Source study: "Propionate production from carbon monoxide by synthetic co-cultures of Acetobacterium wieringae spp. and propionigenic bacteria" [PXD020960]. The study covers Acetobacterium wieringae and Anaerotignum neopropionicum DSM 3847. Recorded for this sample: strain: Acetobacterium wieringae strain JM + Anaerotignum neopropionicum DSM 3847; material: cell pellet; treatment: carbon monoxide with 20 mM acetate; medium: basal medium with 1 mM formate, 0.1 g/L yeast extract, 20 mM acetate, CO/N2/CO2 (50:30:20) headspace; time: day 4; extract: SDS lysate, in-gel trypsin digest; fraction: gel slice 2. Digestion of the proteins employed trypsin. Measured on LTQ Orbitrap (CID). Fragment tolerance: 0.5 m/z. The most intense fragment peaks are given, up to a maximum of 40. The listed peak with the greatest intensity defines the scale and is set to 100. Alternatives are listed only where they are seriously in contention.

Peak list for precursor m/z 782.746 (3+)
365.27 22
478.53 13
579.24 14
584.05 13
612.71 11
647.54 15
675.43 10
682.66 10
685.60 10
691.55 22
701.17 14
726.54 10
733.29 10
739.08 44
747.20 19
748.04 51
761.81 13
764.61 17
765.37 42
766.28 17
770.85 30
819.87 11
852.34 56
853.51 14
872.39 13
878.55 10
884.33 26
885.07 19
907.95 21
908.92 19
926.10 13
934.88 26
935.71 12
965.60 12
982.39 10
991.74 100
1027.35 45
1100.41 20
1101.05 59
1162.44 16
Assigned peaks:
  365.27 y3
  579.24 y5
  765.37 y7
  852.34 y8
  965.60 y9
  647.54 y13++
  584.05 b11++
  612.71 b12++
  691.55 b14++
  748.04 b15++
  819.87 b17++
  884.33 b18++
  934.88 b19++
  991.74 b20++
  1027.35 b21++
  1101.05 b22++
  926.10 b19-H2O++
  766.28 y7 iso1
  853.51 y8 iso1
Proposed sequence: LRDQDGVVAVIGGTLSGETLAM(ox)K
Probability: 99%
Other contenders: none
Formula: C99H172N28O35S
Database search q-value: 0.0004
Measured neutral mass: 2345.216 Da